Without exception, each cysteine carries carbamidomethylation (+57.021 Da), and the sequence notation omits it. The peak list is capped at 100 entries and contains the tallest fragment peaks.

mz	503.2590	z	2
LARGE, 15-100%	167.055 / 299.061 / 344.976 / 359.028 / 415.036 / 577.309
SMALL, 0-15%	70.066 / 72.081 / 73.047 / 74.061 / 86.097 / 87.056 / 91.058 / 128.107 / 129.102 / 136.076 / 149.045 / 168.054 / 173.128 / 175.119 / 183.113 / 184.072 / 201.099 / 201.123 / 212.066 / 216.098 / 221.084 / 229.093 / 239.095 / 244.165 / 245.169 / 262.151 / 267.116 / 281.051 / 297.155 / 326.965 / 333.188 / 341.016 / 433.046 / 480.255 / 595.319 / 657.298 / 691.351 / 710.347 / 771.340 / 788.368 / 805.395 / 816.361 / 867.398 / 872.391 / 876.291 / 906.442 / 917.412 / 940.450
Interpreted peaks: 577.309: y5, 72.081: imm V, 805.395: y7, 173.128: a2, 691.351: y6, 201.123: b2, 906.442: y8, 74.061: imm T, 175.119: y1, 87.056: imm N, 333.188: y3, 480.255: y4, 262.151: y2, 788.368: y7-NH3, 70.066: imm P, 183.113: b2-H2O, 297.155: b3-H2O
Match: VTNNPFASR
Est. probability: 99%
Calculated mass: 1004.5039 Da
Precursor mass error: -0.5 ppm
Explained intensity: 21%
Protein: Uncharacterized protein (NVIE_029910, A0A060HP49)
Location: 238-246
Organism: Nitrososphaera viennensis
Precursor neutral mass: 1004.503 Da
Residues the ladder does not order: none

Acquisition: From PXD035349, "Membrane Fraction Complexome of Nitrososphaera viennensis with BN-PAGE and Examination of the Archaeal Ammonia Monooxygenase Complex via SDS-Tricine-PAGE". Sample organism: Nitrososphaera viennensis EN76. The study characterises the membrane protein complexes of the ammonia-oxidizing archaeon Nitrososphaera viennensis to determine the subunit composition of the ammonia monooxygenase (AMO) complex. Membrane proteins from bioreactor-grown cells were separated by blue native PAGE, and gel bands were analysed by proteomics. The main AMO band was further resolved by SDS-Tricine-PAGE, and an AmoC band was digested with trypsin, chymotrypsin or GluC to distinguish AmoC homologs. Conditions of this sample: strain: EN76; material: membrane fraction; medium: freshwater medium with ammonium chloride and pyruvate; setting: continuous bioreactor culture; extract: n-dodecyl-beta-D-maltoside solubilised membrane proteins, gel bands. Proteins were digested with trypsin. The spectra were recorded on Q Exactive HF. Processing: isotope clusters collapsed and converted to charge 1; other peaks left as measured.